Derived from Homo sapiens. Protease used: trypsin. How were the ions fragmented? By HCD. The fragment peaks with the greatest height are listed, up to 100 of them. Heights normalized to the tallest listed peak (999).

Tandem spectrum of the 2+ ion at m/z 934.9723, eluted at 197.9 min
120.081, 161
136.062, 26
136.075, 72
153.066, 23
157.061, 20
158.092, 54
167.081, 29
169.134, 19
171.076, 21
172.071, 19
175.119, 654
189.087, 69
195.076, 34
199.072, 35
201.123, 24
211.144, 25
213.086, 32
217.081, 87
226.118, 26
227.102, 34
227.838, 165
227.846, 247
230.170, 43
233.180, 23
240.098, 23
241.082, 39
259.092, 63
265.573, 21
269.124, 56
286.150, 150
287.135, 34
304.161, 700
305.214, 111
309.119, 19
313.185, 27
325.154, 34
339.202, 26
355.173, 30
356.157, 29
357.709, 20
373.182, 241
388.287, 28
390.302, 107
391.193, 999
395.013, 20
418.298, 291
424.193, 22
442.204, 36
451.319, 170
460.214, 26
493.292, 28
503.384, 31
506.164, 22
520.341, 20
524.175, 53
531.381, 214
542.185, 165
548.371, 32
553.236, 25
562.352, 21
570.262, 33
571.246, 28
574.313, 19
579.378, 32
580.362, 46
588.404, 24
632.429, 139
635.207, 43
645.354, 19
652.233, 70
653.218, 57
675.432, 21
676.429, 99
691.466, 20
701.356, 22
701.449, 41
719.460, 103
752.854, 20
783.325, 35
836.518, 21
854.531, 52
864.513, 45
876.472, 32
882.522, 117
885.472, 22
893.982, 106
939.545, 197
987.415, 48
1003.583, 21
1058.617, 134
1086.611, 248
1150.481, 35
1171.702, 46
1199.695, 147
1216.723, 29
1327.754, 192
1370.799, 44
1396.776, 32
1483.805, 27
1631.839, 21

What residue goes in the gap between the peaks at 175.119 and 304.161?
The residue matching the gap of 129.042 is glutamate (E), residue mass 129.043.

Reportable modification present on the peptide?
Yes, record a TMTpro tag on the N-terminus and trioxidation on C10.

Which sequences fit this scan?
(+304.21)-LLTSYGFIQC(+47.98)SER (strong, 90%)

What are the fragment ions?
175.119 = y1 | 304.161 = y2 | 391.193 = y3 | 542.185 = y4 | 783.325 = y6 | 987.415 = y8 | 1150.481 = y9 | 418.298 = b1 | 531.381 = b2 | 632.429 = b3 | 719.460 = b4 | 882.522 = b5 | 939.545 = b6 | 1086.611 = b7 | 1199.695 = b8 | 1327.754 = b9 | 158.092 = y1-NH3 | 286.150 = y2-H2O | 287.135 = y2-NH3 | 373.182 = y3-H2O | 524.175 = y4-H2O | 652.233 = y5-H2O | 653.218 = y5-NH3 | 701.449 = b4-H2O | 864.513 = b5-H2O | 390.302 = a1 | 503.384 = a2 | 691.466 = a4 | 854.531 = a5 | 1058.617 = a7 | 1171.702 = a8 | 171.076 = TS-H2O internal | 189.087 = TS internal | 199.072 = SE-H2O internal | 217.081 = SE internal | 120.081 = immonium F | 136.075 = immonium Y | 305.214 = cleaved tag

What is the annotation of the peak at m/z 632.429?
The m/z 632.429 peak is b3, meaning the first 3 residues (LLT), charge 1+.

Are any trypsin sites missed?
Missed sites: 0.

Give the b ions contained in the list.
b1, b2, b3, b4, b5, b6, b7, b8 and b9.

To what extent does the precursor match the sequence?
The theoretical value, m/z 934.9728, yields a relative error of -0.5 ppm.